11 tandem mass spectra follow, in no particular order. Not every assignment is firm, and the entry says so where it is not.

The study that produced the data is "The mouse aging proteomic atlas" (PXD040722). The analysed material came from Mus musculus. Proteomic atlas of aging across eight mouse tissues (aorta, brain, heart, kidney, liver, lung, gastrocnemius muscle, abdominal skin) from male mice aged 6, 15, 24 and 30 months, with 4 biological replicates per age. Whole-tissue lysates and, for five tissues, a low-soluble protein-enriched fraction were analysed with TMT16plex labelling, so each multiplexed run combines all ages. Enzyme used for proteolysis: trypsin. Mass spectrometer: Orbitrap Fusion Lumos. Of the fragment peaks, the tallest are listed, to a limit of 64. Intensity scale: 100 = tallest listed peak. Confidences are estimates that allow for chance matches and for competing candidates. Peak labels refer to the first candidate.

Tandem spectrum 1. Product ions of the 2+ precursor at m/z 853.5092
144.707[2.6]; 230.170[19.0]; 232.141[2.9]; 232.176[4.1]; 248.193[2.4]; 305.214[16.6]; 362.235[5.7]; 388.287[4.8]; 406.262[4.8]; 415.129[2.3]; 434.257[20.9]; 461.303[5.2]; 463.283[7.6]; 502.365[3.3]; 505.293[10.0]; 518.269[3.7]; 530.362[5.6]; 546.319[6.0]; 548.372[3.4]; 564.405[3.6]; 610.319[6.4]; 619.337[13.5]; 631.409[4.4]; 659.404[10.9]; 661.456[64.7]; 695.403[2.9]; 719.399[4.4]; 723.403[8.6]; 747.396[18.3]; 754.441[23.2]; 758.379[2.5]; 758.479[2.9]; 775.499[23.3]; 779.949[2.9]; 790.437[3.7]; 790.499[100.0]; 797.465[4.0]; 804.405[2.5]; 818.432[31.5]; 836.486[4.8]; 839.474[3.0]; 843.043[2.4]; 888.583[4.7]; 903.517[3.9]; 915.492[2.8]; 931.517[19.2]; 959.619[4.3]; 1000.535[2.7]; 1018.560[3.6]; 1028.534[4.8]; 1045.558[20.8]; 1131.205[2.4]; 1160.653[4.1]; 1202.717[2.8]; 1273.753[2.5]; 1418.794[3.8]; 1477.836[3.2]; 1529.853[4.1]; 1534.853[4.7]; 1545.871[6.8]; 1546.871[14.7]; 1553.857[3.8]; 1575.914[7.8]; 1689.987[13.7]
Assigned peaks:
661.456 y3+
818.432 b5+
775.499 y4+
434.257 b1+
1045.558 b7+
931.517 b6+
747.396 b4+
305.214 intact tag
619.337 b3+
505.293 b2+
530.362 int(PK[TMTpro])
406.262 a1+
1028.534 b7-NH3+
888.583 y5+
719.399 a4+
959.619 y6+
903.517 a6+
790.437 a5+
564.405 y2+
502.365 int(PK[TMTpro]-CO)
758.479 y4-NH3+
Proposed sequence: [TMTpro]-EANQAINPK[TMTpro]L (confidence 0.99)

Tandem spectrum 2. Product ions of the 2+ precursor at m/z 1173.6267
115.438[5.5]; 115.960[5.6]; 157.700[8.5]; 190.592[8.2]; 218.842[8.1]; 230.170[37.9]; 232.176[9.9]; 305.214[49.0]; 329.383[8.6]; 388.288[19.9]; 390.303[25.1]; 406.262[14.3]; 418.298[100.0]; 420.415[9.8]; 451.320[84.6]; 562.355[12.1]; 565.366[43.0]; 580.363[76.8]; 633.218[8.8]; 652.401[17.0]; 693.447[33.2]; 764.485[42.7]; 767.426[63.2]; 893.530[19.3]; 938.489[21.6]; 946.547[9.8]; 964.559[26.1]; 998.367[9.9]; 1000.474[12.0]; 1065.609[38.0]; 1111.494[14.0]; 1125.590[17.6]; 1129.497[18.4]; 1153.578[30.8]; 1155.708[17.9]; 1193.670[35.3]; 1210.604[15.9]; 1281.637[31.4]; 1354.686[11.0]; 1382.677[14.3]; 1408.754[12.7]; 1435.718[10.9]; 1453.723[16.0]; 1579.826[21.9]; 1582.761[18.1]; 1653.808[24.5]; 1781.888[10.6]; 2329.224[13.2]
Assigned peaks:
418.298 b1+
451.320 y1+
580.363 y2+
767.426 b4+
305.214 intact tag
565.366 b2+
764.485 y4+
1065.609 y7+
1193.670 y9+
693.447 y3+
1281.637 b10+
1153.578 b8+
964.559 y6+
390.303 a1+
1653.808 b14+
1579.826 y13+
938.489 b6+
893.530 y5+
1582.761 b13+
1125.590 a8+
652.401 b3+
1453.723 b12+
1210.604 b9+
1382.677 b11+
1408.754 y11+
562.355 y2-H2O+
1354.686 a11+
1435.718 b12-H2O+
1781.888 y15+
946.547 y6-H2O+
Proposed sequence: [TMTpro]-LFSDGNSQGATAEAIEK[TMTpro] (confidence 0.99)

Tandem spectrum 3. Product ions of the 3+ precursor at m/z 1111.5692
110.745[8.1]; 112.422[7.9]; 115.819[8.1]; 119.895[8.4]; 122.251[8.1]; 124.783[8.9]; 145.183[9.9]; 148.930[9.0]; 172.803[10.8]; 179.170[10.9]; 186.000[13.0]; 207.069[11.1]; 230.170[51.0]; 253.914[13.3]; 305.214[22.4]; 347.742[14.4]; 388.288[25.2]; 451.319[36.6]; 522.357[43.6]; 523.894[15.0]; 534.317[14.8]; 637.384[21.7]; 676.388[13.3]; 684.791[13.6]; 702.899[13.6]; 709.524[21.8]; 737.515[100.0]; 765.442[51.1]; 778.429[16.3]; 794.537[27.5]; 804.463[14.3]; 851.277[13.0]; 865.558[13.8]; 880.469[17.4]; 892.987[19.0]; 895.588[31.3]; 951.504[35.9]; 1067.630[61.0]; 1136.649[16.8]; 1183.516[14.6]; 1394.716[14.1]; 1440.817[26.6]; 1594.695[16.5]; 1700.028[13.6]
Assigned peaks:
737.515 b1+
1067.630 b5+
765.442 y5+
522.357 y2+
451.319 y1+
951.504 y7+
895.588 b3+
794.537 b2+
1440.817 y9+
305.214 intact tag
709.524 a1+
637.384 y3+
880.469 y6+
778.429 y10++
534.317 b5++
Proposed sequence: [+304.2071]-K[+304.2071]GTGDC[+45.9877]SDEEVDGK[+304.2071]ADGADAK[+304.2071] as its M+2 isotope (confidence 0.90)

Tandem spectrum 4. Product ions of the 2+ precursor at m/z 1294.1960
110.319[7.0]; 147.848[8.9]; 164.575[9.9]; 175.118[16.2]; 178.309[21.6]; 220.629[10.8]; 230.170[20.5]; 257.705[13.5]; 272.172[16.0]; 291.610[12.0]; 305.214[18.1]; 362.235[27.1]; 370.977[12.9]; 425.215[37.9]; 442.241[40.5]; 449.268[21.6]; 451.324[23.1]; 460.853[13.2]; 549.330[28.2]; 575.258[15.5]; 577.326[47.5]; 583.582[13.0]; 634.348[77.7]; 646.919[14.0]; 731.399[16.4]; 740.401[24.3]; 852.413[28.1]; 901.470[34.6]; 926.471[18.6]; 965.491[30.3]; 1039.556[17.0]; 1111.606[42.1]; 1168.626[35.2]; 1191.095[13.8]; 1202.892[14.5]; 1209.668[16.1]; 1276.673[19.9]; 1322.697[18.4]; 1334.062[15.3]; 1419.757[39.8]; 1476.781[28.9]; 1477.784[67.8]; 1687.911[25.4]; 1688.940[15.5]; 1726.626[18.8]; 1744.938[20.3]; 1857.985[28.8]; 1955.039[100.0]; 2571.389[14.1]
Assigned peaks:
634.348 b4+
577.326 b3+
1111.606 b9+
442.241 y4+
1419.757 y14+
425.215 y4-NH3+
1168.626 b10+
901.470 b7+
1476.781 y15+
549.330 a3+
852.413 y8-NH3+
362.235 b1+
740.401 y7+
449.268 b2+
926.471 y9+
1322.697 y13+
305.214 intact tag
1039.556 y10+
731.399 b5+
175.118 y1+
1209.668 y12+
272.172 y2+
Proposed sequence: [TMTpro]-GSQGPP[Oxidation]GPIGPP[Oxidation]GLIGEQGIP[Oxidation]GPR (confidence 0.70)

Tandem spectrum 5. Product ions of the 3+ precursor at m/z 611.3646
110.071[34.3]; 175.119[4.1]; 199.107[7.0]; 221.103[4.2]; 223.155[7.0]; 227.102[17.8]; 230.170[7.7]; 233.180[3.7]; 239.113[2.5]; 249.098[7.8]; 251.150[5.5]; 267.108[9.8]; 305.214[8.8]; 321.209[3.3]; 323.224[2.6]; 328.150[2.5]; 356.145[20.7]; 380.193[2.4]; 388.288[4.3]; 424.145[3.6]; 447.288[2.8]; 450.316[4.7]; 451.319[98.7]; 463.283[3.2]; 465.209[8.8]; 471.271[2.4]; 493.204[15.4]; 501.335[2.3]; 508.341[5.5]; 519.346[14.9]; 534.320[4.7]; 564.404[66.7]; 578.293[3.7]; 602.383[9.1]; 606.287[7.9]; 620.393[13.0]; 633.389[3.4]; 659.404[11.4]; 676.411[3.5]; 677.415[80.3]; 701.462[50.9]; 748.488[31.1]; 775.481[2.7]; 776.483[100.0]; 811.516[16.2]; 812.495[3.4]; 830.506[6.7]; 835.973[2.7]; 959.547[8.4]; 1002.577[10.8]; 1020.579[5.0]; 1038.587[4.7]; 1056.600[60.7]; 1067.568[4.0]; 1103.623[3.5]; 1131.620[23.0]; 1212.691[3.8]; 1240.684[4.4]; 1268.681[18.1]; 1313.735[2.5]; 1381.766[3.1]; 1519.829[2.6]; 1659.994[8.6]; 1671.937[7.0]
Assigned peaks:
776.483 b5+
451.319 y1+
677.415 b4+
564.404 y2+
1056.600 y6+
701.462 y3+
110.071 H immonium
748.488 a5+
1131.620 b8+
356.145 int(PEE)
1268.681 b9+
227.102 int(PE)
493.204 int(PEEH)
519.346 b2+
620.393 b3+
659.404 b4-H2O+
1002.577 b7+
267.108 int(EH)
602.383 b3-H2O+
305.214 intact tag
959.547 y5+
606.287 int(PEEHI)
249.098 int(EH-H2O)
223.155 int(HI-CO)
199.107 int(PE-CO)
830.506 y4+
251.150 int(HI)
1038.587 y6-H2O+
1240.684 a9+
1212.691 y8+
1103.623 a8+
812.495 y4-H2O+
1381.766 b10+
239.113 int(EH-CO)
1313.735 y9+
380.193 int(EHI)
471.271 y5-H2O++
501.335 b2-H2O+
Proposed sequence: [TMTpro]-TLTGVPEEHIK[TMTpro] (confidence 0.99)

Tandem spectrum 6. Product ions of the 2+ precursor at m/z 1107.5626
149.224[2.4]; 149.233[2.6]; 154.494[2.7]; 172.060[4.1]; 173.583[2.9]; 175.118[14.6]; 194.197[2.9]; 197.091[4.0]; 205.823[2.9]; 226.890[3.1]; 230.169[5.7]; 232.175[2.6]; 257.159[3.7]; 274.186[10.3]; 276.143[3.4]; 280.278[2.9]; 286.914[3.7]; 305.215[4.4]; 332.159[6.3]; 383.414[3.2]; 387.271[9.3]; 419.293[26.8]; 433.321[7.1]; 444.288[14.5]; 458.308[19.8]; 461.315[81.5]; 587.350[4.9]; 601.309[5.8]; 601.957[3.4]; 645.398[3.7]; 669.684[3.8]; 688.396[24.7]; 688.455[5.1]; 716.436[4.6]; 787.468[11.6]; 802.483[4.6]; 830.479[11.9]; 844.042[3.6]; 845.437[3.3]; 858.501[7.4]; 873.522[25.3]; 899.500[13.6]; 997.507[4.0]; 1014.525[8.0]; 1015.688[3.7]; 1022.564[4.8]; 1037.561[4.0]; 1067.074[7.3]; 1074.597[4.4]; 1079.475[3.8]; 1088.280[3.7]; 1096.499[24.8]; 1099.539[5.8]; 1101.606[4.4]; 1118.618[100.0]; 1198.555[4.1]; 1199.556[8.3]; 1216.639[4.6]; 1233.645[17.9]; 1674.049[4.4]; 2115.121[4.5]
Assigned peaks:
1118.618 y10+
461.315 b1+
688.396 y6+
458.308 y4+
1233.645 y11+
175.118 y1+
830.479 b5+
787.468 y7+
274.186 y2+
387.271 y3+
858.501 y8+
433.321 a1+
332.159 int(PYA)
587.350 y5+
802.483 a5+
716.436 b4+
305.215 intact tag
257.159 y2-NH3+
645.398 b3+
Proposed sequence: [+304.2071]-RPSANC[+45.9877]DPYAVTEAIVR as its M+2 isotope (confidence 0.90)

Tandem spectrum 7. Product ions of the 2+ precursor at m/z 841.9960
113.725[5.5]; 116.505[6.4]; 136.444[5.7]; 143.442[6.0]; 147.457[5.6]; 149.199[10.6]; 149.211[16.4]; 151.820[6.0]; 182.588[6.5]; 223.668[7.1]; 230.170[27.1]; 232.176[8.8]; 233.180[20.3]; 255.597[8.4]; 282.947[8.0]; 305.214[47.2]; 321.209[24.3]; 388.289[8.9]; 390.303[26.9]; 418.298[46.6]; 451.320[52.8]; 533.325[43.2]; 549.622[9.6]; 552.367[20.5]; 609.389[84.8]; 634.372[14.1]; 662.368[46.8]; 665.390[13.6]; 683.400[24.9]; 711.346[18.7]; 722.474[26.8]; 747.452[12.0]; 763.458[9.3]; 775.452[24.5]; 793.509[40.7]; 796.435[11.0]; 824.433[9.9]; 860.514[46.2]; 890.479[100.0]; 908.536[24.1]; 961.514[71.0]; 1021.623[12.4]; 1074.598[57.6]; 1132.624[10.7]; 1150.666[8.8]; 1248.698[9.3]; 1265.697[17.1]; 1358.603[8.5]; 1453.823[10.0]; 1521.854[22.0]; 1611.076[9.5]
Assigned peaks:
890.479 b5+
609.389 y3+
961.514 b6+
1074.598 b7+
451.320 y1+
305.214 intact tag
662.368 b3+
418.298 b1+
533.325 b2+
793.509 y5+
390.303 a1+
722.474 y4+
775.452 b4+
908.536 y6+
552.367 y2+
1265.697 y9+
634.372 a3+
1021.623 y7+
747.452 a4+
1150.666 y8+
Proposed sequence: [TMTpro]-IDELDAIGTK[TMTpro] (confidence 0.90) / [TMTpro]-IDEIDAIGTK[TMTpro] (confidence 0.05)

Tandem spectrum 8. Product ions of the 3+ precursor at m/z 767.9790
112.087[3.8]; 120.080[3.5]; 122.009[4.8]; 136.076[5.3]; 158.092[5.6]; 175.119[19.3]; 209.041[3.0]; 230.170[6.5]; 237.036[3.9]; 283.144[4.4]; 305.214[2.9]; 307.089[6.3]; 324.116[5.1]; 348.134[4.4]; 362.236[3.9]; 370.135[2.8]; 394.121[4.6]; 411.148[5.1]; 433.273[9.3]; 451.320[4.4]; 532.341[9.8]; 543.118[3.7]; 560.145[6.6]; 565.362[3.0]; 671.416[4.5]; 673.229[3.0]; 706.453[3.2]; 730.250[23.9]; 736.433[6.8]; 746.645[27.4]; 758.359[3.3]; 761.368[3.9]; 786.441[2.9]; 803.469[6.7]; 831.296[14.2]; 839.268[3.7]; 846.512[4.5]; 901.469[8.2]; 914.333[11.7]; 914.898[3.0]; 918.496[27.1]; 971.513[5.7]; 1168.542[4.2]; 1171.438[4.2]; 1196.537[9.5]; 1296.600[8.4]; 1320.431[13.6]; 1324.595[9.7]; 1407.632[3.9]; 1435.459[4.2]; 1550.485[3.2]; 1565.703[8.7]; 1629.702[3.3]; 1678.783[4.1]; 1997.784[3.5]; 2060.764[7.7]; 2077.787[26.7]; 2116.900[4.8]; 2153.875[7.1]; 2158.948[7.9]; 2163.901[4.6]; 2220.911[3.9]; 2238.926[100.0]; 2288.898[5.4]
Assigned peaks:
746.645 precursor-CH4SO+++
918.496 b6+
730.250 y6+
175.119 y1+
831.296 y7+
1320.431 y11-CH4SO+
914.333 y8-CH4SO+
532.341 b3+
1324.595 b9+
1196.537 b8+
433.273 b2+
1565.703 b12-CH4SO+
1296.600 a9+
901.469 b6-NH3+
803.469 b5+
560.145 y4+
307.089 y2-NH3+
158.092 y1-NH3+
324.116 y2+
411.148 y3+
394.121 y3-NH3+
671.416 b4-NH3+
1435.459 y12-CH4SO+
1168.542 a8+
1171.438 y10-CH4SO+
1678.783 b13-CH4SO+
1407.632 b10-CH4SO+
362.236 b1+
112.087 R-NH3 immonium
543.118 y4-NH3+
1629.702 b12+
1550.485 y13-CH4SO+
673.229 y5+
786.441 b5-NH3+
305.214 intact tag
Proposed sequence: [+304.2071]-GAVRDDC[+45.9877]EQM[+15.9949]TGLC[+45.9877]SC[+45.9877]R (confidence 0.90)

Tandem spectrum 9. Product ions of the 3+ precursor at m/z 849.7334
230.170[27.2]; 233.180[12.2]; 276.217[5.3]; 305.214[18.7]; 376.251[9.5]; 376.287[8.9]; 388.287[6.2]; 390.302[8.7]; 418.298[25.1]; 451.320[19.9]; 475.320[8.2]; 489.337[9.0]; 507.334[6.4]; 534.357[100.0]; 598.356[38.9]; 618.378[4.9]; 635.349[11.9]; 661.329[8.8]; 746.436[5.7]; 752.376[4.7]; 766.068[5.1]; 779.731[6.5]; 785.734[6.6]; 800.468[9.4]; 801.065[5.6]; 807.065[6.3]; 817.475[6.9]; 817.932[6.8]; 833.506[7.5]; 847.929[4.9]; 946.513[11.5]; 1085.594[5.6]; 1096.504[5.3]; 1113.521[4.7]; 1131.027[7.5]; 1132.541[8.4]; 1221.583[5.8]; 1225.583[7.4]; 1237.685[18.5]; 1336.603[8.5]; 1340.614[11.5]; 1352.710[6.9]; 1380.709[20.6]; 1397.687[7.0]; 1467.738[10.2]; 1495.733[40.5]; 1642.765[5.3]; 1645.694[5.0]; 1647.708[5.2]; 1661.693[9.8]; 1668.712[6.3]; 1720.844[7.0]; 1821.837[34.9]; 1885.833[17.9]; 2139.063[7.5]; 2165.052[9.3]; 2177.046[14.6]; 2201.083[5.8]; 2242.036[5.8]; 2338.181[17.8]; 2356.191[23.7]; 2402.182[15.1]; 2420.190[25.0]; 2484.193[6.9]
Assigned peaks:
534.357 y2-CH4SO+
1495.733 b10+
598.356 y2+
418.298 b1+
1380.709 b9+
451.320 y1+
305.214 intact tag
946.513 b6+
1467.738 a10+
489.337 b2+
390.302 a1+
1352.710 a9+
817.475 b5+
746.436 b4+
1085.594 b7-NH3+
618.378 b3+
Proposed sequence: [+304.2071]-LAEQAERYDDMATC[+45.9877]M[+15.9949]K[+304.2071] as its M+2 isotope (confidence 0.60) / [+304.2071]-LAEQAERYDDM[+15.9949]ATC[+45.9877]MK[+304.2071] as its M+2 isotope (confidence 0.15)

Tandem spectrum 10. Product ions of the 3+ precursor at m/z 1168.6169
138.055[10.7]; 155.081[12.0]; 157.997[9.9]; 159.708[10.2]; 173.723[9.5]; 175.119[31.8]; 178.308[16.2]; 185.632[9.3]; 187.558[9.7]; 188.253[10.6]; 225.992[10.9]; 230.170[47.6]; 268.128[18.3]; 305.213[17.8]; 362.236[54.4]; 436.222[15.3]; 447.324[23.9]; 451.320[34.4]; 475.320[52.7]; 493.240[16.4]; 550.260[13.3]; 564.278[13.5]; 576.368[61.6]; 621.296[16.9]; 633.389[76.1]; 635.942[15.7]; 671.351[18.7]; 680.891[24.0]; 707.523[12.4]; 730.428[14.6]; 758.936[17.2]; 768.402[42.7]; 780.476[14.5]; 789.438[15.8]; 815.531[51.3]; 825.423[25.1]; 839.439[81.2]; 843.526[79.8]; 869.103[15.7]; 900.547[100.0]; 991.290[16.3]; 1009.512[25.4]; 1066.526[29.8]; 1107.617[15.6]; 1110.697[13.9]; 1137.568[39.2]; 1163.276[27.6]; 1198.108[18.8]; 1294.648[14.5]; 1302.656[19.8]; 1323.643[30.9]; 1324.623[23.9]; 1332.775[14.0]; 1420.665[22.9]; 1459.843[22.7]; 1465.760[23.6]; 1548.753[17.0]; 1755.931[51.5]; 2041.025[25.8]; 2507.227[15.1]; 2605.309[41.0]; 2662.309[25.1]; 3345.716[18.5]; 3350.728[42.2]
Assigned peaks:
900.547 b7+
843.526 b6+
633.389 b4+
576.368 b3+
362.236 b1+
475.320 b2+
1755.931 y16+
815.531 a6+
768.402 y8+
1137.568 y13+
175.119 y1+
1066.526 y12+
2041.025 y19+
1009.512 y11+
825.423 y9+
447.324 a2+
1302.656 y26++
671.351 y7+
268.128 int(GPP[Oxidation])
305.213 intact tag
493.240 int(PP[Oxidation]GPAG)
436.222 int(PP[Oxidation]GPA)
2507.227 y25+
155.081 int(GP)
Proposed sequence: [TMTpro]-GLTGPIGPP[Oxidation]GPAGAP[Oxidation]GDK[TMTpro]GEAGPSGPP[Oxidation]GPTGAR (confidence 0.60)

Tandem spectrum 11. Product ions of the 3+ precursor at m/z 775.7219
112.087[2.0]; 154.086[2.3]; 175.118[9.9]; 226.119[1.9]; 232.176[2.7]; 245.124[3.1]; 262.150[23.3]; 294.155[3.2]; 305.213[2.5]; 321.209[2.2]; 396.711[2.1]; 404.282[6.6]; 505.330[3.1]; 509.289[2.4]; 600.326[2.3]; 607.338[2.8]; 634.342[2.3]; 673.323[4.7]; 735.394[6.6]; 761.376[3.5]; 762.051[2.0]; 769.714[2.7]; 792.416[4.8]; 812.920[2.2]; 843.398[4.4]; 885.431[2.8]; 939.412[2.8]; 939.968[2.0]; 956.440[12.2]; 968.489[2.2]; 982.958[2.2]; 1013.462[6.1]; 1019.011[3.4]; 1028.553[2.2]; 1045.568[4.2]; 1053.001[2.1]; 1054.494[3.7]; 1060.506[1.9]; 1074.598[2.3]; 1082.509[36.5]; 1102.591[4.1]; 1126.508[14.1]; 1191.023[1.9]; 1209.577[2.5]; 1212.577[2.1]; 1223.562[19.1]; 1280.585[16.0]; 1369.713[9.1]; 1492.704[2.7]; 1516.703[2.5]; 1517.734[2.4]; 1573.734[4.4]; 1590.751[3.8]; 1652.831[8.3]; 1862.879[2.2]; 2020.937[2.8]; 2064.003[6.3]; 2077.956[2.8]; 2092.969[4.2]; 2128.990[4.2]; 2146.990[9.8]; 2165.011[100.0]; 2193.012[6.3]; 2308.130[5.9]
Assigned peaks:
262.150 y2+
1223.562 y12+
1280.585 y13+
1126.508 y11+
956.440 y9+
175.118 y1+
1369.713 b12+
1652.831 b15+
735.394 b5+
2064.003 b19+
1013.462 y10+
792.416 b6+
673.323 y6+
1573.734 y16-NH3+
843.398 y8+
1045.568 b8+
1102.591 b9+
1590.751 y16+
245.124 y2-NH3+
607.338 b4+
939.412 y9-NH3+
769.714 precursor-H2O+++
305.213 intact tag
1516.703 y15-NH3+
1074.598 a9+
600.326 b10++
1862.879 y19+
112.087 R-NH3 immonium
226.119 int(PQ)
Proposed sequence: [TMTpro]-GTGSQGPRGPP[Oxidation]GP[Oxidation]P[Oxidation]GPQGESR (confidence 0.75)